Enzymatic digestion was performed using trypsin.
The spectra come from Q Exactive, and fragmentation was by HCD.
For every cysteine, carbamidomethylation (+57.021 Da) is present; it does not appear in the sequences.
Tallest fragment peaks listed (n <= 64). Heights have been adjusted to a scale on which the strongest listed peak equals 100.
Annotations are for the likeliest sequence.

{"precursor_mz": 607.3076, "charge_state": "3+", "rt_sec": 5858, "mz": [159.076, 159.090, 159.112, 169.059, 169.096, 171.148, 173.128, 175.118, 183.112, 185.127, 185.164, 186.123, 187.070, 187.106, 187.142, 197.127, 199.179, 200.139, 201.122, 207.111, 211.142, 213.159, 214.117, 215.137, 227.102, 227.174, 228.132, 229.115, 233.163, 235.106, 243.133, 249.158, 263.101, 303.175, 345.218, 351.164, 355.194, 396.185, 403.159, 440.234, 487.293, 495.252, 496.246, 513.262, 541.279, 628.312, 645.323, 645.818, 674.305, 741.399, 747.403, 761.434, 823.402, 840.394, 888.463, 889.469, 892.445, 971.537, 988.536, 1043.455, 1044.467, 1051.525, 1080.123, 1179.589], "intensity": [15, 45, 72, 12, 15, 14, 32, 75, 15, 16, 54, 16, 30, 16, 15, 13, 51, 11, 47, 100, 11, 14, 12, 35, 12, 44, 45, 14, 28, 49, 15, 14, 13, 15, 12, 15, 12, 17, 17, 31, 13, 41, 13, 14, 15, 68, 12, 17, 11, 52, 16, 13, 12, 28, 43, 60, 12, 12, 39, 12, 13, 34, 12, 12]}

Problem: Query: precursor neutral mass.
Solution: 1818.901 Da = 3 × (m/z − 1.00728).

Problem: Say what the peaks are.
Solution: 159.08 = a2, 169.06 = b2-H2O, 175.12 = y1, 187.07 = b2, 303.18 = y3, 396.19 = b4-H2O, 440.23 = y4, 495.25 = b5-H2O, 513.26 = b5, 541.28 = y5, 628.31 = y6, 645.32 = y11-H2O 2+, 645.82 = y11-NH3 2+, 741.40 = y7, 823.40 = b15 2+, 888.46 = y8, 1051.53 = y9, 1179.59 = y10

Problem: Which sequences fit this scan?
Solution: EGLNVQQYFISTHGAR
How sure: high, 99%
Not ruled out: none close

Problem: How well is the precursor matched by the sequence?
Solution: Expected m/z 607.3077; deviation -0.2 ppm.

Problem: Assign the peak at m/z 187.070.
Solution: That's b2 at m/z 187.070, in other words the first 2 residues (EG), charge 1+.